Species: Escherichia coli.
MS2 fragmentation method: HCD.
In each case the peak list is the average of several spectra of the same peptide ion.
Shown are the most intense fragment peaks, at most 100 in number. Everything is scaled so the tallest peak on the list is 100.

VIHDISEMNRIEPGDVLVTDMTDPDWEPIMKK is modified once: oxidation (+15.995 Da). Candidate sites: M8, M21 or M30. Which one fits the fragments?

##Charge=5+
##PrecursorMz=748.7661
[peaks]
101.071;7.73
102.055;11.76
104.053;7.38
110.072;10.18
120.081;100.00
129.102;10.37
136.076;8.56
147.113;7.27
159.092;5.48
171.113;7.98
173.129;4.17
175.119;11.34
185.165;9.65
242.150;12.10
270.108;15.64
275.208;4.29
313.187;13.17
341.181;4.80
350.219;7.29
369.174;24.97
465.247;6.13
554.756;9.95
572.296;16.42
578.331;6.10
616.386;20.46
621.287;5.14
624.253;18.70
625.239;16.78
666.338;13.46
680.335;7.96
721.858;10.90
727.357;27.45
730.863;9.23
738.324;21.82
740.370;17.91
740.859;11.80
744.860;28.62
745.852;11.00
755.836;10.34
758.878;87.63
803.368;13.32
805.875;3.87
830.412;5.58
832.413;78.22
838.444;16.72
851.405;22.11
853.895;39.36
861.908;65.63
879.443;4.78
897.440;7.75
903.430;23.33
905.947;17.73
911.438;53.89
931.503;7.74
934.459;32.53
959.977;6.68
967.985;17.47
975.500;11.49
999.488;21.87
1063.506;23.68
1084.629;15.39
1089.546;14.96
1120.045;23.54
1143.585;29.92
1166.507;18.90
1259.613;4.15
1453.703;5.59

The assignment to M8 agrees with b12++ at 727.357, y12++ at 745.852 and y13++ at 803.368, while the assignment to M21 does not. Evidence: y5 at 616.386, b12++ at 727.357 and y9 at 1143.585. Fits M8. Does not fit M30. The location is M8: VIHDISEM[Oxidation]NRIEPGDVLVTDMTDPDWEPIMKK.

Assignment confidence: firm, 99%
Fragment matches:
102.055: imm. E
104.053: imm. M
110.072: imm. H
129.102: y1-H2O
147.113: y1
159.092: imm. W
185.165: a2
270.108: int PGD
275.208: y2
350.219: b3
369.174: int PGDV
465.247: b4
572.296: y9++
578.331: b5
616.386: y5
680.335: y11++
727.357: b12++
745.852: y12++
803.368: y13++
853.895: y14++
861.908: b15++
903.430: y15++
911.438: b16++
931.503: y7
959.977: y16++
967.985: b17++
1143.585: y9
1453.703: b12